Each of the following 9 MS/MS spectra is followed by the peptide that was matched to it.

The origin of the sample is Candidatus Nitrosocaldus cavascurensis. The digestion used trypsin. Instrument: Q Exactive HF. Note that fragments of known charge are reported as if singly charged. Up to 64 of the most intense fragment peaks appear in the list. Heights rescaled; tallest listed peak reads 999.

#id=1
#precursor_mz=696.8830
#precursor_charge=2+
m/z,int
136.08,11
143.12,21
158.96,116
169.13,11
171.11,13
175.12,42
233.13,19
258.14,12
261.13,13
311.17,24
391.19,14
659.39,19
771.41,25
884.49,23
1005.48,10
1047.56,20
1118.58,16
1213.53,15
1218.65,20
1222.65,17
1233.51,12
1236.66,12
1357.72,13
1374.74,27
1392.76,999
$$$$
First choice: GLSAYLEQSIRR, 0.90
Precursor mass error: -0.5 ppm
Explained intensity: 82%
From protein: DUF2070 domain-containing protein (NCAV_0774, A0A2K5AQQ2)
Neutral mass: 1391.751 Da
Ion assignments:
| m/z | ion |
|---|---|
| 136.08 | Imm-Y |
| 143.12 | a2 |
| 171.11 | b2 |
| 175.12 | y1 |
| 258.14 | b3 |
| 311.17 | b4-H2O |
| 659.39 | y5 |
| 771.41 | y6-NH3 |
| 884.49 | y7-NH3 |
| 1047.56 | y8-NH3 |
| 1218.65 | b11 |
| 1222.65 | y10 |
| 1392.76 | prec |

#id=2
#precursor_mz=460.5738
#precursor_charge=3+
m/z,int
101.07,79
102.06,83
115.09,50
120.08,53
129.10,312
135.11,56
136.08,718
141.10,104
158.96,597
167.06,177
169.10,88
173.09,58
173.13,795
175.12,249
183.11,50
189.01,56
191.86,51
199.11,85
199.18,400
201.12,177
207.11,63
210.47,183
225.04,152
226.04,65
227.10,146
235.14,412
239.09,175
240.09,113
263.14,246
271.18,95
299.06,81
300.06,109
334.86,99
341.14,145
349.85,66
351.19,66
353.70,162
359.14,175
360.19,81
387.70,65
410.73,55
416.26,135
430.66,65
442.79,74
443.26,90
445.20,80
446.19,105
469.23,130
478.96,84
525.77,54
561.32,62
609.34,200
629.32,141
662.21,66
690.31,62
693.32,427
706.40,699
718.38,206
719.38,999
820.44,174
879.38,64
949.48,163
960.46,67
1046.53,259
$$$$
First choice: VYAPENPPTHVR, 0.99
Precursor mass error: +0.2 ppm
Explained intensity: 31%
From protein: ATP-binding protein (NCAV_1017, A0A2K5ARH3)
Neutral mass: 1378.700 Da
Ion assignments:
| m/z | ion |
|---|---|
| 102.06 | Imm-E |
| 136.08 | Imm-Y |
| 175.12 | y1 |
| 235.14 | a2 |
| 263.14 | b2 |
| 341.14 | internal PEN |
| 353.70 | y6^2+ |
| 410.73 | y7^2+ |
| 609.34 | y5 |
| 706.40 | y6 |
| 820.44 | y7 |
| 949.48 | y8 |
| 1046.53 | y9 |

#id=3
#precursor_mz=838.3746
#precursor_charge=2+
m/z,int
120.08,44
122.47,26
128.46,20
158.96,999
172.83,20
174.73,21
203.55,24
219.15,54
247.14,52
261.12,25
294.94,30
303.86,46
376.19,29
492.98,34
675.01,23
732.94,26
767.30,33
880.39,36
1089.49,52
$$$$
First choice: VFEFSWLDSM(ox)NER, 0.90
Precursor mass error: -0.1 ppm
Explained intensity: 19%
From protein: DUF1616 domain-containing protein (NCAV_0610, A0A2K5AQ73)
Neutral mass: 1674.735 Da
Ion assignments:
| m/z | ion |
|---|---|
| 120.08 | Imm-F |
| 219.15 | a2 |
| 247.14 | b2 |
| 376.19 | b3 |
| 767.30 | y6 |
| 880.39 | y7 |
| 1089.49 | y9-CH4SO |

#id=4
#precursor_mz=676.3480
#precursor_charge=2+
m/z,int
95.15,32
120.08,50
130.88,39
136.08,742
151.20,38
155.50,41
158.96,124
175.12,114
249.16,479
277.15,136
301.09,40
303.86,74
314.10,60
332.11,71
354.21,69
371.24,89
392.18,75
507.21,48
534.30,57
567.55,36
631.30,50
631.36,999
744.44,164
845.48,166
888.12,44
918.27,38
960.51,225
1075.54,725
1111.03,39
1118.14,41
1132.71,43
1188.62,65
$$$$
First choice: YLDDTLPYPVR, 0.99
Precursor mass error: -0.4 ppm
Explained intensity: 85%
From protein: Uncharacterized protein (NCAV_1208, A0A2K5ARX1)
Neutral mass: 1350.681 Da
Ion assignments:
| m/z | ion |
|---|---|
| 136.08 | Imm-Y |
| 175.12 | y1 |
| 249.16 | a2 |
| 277.15 | b2 |
| 314.10 | internal DDT-H2O |
| 332.11 | internal DDT |
| 354.21 | y3-NH3 |
| 371.24 | y3 |
| 392.18 | b3 |
| 507.21 | b4 |
| 534.30 | y4 |
| 631.36 | y5 |
| 744.44 | y6 |
| 845.48 | y7 |
| 960.51 | y8 |
| 1075.54 | y9 |
| 1188.62 | y10 |

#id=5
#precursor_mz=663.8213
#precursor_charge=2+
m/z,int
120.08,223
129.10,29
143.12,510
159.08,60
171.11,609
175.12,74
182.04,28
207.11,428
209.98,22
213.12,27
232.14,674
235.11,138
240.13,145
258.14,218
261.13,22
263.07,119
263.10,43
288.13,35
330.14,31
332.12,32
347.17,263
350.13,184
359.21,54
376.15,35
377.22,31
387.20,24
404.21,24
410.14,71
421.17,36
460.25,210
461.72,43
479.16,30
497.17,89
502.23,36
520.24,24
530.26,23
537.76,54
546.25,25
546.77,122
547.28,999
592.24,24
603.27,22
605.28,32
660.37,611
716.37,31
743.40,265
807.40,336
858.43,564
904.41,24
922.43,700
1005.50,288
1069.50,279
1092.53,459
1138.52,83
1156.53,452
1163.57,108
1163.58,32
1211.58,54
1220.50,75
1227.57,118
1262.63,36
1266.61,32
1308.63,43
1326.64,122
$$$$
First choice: VASFDM(ox)LSIDGR, 0.99
Precursor mass error: -0.4 ppm
Explained intensity: 91%
From protein: Exosortase/archaeosortase family protein (NCAV_0569, A0A2K5AQ47)
Neutral mass: 1325.628 Da
Ion assignments:
| m/z | ion |
|---|---|
| 120.08 | Imm-F |
| 143.12 | a2 |
| 159.08 | internal AS |
| 171.11 | b2 |
| 175.12 | y1 |
| 207.11 | internal SF-CO |
| 232.14 | y2 |
| 235.11 | internal SF |
| 240.13 | b3-H2O |
| 258.14 | b3 |
| 261.13 | internal M(ox)L |
| 263.07 | internal DM(ox) |
| 263.10 | internal FD |
| 330.14 | y3-NH3 |
| 332.12 | internal SFD-H2O |
| 347.17 | y3 |
| 350.13 | internal SFD |
| 376.15 | internal DM(ox)L |
| 387.20 | b4-H2O |
| 404.21 | y7^2+ |
| 410.14 | internal FDM(ox) |
| 421.17 | internal ASFD |
| 460.25 | y4 |
| 461.72 | y8^2+ |
| 497.17 | internal SFDM(ox) |
| 502.23 | b5-H2O |
| 520.24 | b5 |
| 530.26 | y5-NH3 |
| 547.28 | y5 |
| 603.27 | b6-CH4SO |
| 605.28 | y11-H2O^2+ |
| 660.37 | y6 |
| 743.40 | y7-CH4SO |
| 807.40 | y7 |
| 858.43 | y8-CH4SO |
| 904.41 | y8-H2O |
| 922.43 | y8 |
| 1005.50 | y9-CH4SO |
| 1069.50 | y9 |
| 1092.53 | y10-CH4SO |
| 1138.52 | y10-H2O |
| 1156.53 | y10 |
| 1163.57 | y11-CH4SO |
| 1227.57 | y11 |

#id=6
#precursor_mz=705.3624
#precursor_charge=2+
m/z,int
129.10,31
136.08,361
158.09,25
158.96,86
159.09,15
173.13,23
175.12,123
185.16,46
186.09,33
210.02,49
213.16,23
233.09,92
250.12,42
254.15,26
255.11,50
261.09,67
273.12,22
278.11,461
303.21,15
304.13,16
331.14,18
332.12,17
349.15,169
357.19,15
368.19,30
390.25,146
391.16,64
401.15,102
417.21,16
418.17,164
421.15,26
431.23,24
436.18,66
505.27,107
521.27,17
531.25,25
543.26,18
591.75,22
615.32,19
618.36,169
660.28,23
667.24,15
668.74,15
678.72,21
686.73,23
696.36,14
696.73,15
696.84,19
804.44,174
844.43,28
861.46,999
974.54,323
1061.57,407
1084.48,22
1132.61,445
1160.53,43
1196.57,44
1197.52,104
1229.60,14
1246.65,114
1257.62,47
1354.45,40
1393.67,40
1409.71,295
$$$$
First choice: YNASIGWIDSKR, 0.99
Precursor mass error: +0.2 ppm
Explained intensity: 81%
From protein: Peptide/opine/nickel ABC uptake transporter, substrate-binding protein (NCAV_0776, A0A2K5AQR5)
Neutral mass: 1408.710 Da
Ion assignments:
| m/z | ion |
|---|---|
| 136.08 | Imm-Y |
| 158.09 | y1-NH3 |
| 159.09 | Imm-W |
| 175.12 | y1 |
| 186.09 | internal NA |
| 250.12 | a2 |
| 255.11 | internal NAS-H2O |
| 261.09 | b2-NH3 |
| 273.12 | internal NAS |
| 278.11 | b2 |
| 303.21 | y2 |
| 331.14 | b3-H2O |
| 332.12 | b3-NH3 |
| 349.15 | b3 |
| 357.19 | internal IGW |
| 390.25 | y3 |
| 418.17 | b4-H2O |
| 431.23 | y7^2+ |
| 436.18 | b4 |
| 505.27 | y4 |
| 531.25 | b5-H2O |
| 615.32 | y11-NH3^2+ |
| 618.36 | y5 |
| 696.36 | prec-H2O^2+ |
| 696.84 | prec-NH3^2+ |
| 804.44 | y6 |
| 844.43 | y7-NH3 |
| 861.46 | y7 |
| 974.54 | y8 |
| 1061.57 | y9 |
| 1132.61 | y10 |
| 1246.65 | y11 |
| 1409.71 | prec |

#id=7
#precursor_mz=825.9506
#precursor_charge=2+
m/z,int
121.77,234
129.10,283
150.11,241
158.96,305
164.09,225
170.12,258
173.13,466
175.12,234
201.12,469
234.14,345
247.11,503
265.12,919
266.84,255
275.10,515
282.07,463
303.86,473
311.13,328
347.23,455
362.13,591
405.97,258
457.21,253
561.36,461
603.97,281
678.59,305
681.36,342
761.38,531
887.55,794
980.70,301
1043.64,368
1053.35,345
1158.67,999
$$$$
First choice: EYSIDGVNLVTILSK, 0.90
Precursor mass error: -0.6 ppm
Explained intensity: 52%
From protein: Putative Copper resistance D domain protein (NCAV_1576, A0A2K5ASY5)
Neutral mass: 1649.887 Da
Ion assignments:
| m/z | ion |
|---|---|
| 129.10 | y1-H2O |
| 173.13 | internal SI-CO |
| 201.12 | internal SI |
| 234.14 | y2 |
| 265.12 | a2 |
| 275.10 | b2-H2O |
| 347.23 | y3 |
| 362.13 | b3-H2O |
| 561.36 | y5 |
| 887.55 | y8 |
| 1043.64 | y10 |
| 1158.67 | y11 |

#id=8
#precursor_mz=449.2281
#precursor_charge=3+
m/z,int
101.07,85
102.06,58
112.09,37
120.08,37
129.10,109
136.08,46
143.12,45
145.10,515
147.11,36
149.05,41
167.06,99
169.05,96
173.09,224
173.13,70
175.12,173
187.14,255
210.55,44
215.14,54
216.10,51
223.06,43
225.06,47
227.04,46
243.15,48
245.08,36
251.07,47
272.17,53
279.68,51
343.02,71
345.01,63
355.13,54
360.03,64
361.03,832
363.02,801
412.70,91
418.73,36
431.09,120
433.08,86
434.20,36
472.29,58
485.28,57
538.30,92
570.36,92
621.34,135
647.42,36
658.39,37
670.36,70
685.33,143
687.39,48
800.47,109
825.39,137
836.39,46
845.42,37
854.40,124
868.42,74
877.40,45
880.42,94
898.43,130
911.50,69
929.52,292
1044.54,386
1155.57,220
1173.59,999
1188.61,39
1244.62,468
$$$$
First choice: TAEDEIENLRR, 0.99
Precursor mass error: -0.7 ppm
Explained intensity: 43%
From protein: Phosphate transport regulator (NCAV_0532, A0A2K5AQ26)
Neutral mass: 1344.662 Da
Ion assignments:
| m/z | ion |
|---|---|
| 102.06 | Imm-E |
| 112.09 | Imm-R-NH3 |
| 145.10 | a2 |
| 173.09 | b2 |
| 175.12 | y1 |
| 245.08 | internal ED |
| 279.68 | y4^2+ |
| 670.36 | y5-NH3 |
| 687.39 | y5 |
| 800.47 | y6 |
| 911.50 | y7-H2O |
| 929.52 | y7 |
| 1044.54 | y8 |
| 1155.57 | y9-H2O |
| 1173.59 | y9 |
| 1244.62 | y10 |

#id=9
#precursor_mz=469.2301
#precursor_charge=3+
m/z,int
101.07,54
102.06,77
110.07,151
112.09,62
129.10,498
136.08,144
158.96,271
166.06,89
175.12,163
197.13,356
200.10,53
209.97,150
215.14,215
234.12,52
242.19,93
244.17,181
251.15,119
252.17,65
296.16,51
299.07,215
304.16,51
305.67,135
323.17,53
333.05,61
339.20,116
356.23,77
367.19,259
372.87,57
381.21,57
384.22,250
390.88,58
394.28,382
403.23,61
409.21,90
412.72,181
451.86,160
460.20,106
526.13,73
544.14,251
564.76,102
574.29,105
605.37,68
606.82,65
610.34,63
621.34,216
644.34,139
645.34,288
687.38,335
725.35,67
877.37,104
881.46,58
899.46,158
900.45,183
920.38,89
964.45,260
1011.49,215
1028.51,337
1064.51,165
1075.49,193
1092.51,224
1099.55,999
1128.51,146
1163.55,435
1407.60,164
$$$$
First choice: ELAQM(ox)REEVER, 0.99
Precursor mass error: +1.2 ppm
Explained intensity: 32%
From protein: Putative membrane alanyl aminopeptidase (NCAV_0019, A0A2K5ANP0)
Neutral mass: 1404.668 Da
Ion assignments:
| m/z | ion |
|---|---|
| 101.07 | Imm-Q |
| 102.06 | a1 |
| 112.09 | Imm-R-NH3 |
| 175.12 | y1 |
| 215.14 | a2 |
| 296.16 | b3-H2O |
| 304.16 | y2 |
| 403.23 | y3 |
| 409.21 | y6^2+ |
| 900.45 | y7-CH4SO |
| 964.45 | y7 |
| 1028.51 | y8-CH4SO |
| 1075.49 | y8-NH3 |
| 1092.51 | y8 |
| 1099.55 | y9-CH4SO |
| 1163.55 | y9 |